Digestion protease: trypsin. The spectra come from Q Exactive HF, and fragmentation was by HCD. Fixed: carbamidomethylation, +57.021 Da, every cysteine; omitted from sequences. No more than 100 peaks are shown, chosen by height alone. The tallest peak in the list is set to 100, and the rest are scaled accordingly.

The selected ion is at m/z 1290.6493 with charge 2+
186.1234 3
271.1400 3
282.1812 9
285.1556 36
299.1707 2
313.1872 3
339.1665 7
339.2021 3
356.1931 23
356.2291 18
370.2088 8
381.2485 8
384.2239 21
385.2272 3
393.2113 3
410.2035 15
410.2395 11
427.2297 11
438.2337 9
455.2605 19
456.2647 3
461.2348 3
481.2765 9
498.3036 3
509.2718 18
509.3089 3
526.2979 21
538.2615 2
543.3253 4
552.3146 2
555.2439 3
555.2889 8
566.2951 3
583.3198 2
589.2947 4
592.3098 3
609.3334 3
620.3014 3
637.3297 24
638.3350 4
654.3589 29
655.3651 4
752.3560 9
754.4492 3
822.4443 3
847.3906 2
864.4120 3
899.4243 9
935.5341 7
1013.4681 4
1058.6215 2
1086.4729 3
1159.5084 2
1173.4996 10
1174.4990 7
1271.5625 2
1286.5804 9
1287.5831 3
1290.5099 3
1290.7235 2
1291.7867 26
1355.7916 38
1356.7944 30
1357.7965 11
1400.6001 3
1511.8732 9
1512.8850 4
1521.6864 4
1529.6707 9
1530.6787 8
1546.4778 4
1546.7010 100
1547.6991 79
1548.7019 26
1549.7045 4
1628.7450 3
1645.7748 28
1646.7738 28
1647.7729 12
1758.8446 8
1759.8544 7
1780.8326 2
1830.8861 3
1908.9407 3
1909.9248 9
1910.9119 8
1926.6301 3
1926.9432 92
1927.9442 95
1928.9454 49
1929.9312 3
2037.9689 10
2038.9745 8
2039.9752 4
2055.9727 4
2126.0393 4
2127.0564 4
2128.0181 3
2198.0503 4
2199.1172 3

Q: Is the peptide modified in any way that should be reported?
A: No reportable modification.

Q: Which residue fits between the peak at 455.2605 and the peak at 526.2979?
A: Between the peaks lies a gap of 71.0374, matching alanine (A), for which the residue mass is 71.0371.

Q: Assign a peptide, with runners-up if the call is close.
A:
  VANVAAQPAIVPYLCNFYQANEK: firm, 99%

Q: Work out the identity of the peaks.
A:
1546.7010 → y12
1927.9442 → y16 isotope
1926.9432 → y16
1547.6991 → y12 isotope
1928.9454 → y16 2nd isotope
285.1556 → b3
654.3589 → b7
1645.7748 → y13
1646.7738 → y13 isotope
1548.7019 → y12 2nd isotope
637.3297 → b7-NH3
356.1931 → internal ANVA
526.2979 → b6
384.2239 → b4
455.2605 → b5
356.2291 → a4
509.2718 → b6-NH3
1647.7729 → y13 2nd isotope
410.2395 → internal QPAI
2037.9689 → y17-NH3
1173.4996 → y9
1286.5804 → y10
1909.9248 → y16-NH3
1529.6707 → y12-NH3
282.1812 → internal PAI
899.4243 → y7
752.3560 → y6
438.2337 → b5-NH3
2038.9745 → y17-NH3 isotope
1530.6787 → y12-NH3 isotope
370.2088 → internal VAAQ
381.2485 → internal PAIV
1758.8446 → y14
1174.4990 → y9 isotope
1759.8544 → y14 isotope
935.5341 → b10
638.3350 → b7-NH3 isotope
2126.0393 → y18
2039.9752 → y17-NH3 2nd isotope
1013.4681 → y8
589.2947 → y5
2127.0564 → y18 isotope
655.3651 → b7 isotope
1549.7045 → y12 3rd isotope
1908.9407 → y16-H2O
461.2348 → y4
498.3036 → a6
1628.7450 → y13-NH3
822.4443 → b9
385.2272 → b4 isotope
271.1400 → internal AAQ
456.2647 → b5 isotope
1287.5831 → y10 isotope

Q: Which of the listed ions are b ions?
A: b3, b4, b5, b6, b7, b9 and b10.

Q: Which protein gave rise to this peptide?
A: CRISPR type III-associated protein domain-containing protein (sll7087, Q6ZEB1), residues 118 to 140.